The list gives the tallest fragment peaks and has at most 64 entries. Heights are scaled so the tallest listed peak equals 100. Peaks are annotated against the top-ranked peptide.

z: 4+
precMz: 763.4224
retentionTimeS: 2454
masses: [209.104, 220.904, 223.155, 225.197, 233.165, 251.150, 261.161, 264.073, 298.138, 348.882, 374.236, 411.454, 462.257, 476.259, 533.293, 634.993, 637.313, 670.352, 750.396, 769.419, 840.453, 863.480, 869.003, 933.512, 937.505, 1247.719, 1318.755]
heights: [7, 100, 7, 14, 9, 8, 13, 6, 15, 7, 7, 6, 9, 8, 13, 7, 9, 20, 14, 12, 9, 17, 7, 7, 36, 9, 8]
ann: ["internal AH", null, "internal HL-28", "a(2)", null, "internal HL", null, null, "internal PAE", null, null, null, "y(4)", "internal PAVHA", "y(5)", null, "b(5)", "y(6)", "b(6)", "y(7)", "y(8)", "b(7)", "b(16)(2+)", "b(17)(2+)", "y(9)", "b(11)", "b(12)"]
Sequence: (+26.02)-LLSHC(+57.02)LLVTLAAHLPAEFTPAVHASLDK
Match confidence: very weak

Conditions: The peptides result from digestion with trypsin. How were the spectra acquired? On Q Exactive HF, using HCD.